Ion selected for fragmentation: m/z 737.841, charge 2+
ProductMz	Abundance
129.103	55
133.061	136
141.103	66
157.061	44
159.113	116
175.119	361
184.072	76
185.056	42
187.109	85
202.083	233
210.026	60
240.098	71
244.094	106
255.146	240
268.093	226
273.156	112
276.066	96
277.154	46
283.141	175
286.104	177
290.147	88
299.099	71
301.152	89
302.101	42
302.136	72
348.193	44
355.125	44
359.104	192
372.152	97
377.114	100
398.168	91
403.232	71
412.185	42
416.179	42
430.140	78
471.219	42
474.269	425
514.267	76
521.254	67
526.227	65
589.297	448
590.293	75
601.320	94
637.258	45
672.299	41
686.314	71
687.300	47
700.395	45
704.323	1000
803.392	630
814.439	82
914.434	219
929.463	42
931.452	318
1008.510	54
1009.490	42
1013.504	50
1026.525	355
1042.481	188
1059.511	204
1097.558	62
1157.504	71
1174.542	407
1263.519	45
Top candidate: GGSVDQQVDDALDR
Confidence: almost certain, 99%
PTMs: none; Explained intensity: 68%; Backbone bonds with an ion: 11 of 13; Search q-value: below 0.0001; Order taken from the database: G1-S3
Assignments: {"y1+": 175.119, "y2+": 290.147, "y3+": 403.232, "y4+": 474.269, "y5+": 589.297, "y6+": 704.323, "y7+": 803.392, "y8+": 931.452, "y9+": 1059.511, "y10+": 1174.542, "b3+": 202.083, "b4+": 301.152, "b5+": 416.179, "b7+": 672.299, "y6-H2O+": 686.314, "y6-NH3+": 687.300, "y8-NH3+": 914.434, "y9-NH3+": 1042.481, "y9-H2O++": 521.254, "y10-NH3+": 1157.504, "b3-H2O+": 184.072, "b4-H2O+": 283.141, "b5-H2O+": 398.168, "b6-H2O+": 526.227, "a4+": 273.156, "int. SV-CO": 159.113, "int. SV": 187.109, "int. DQ": 244.094, "int. DDA": 302.101, "int. SVD": 302.136, "int. DQQ": 372.152, "int. VDQQ": 471.219}

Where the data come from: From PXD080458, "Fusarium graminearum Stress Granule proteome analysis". The sample is from Fusarium graminearum. Recorded for this sample: extract: stress granule-enriched fraction. enzyme=trypsin. The instrument in this experiment was Q Exactive.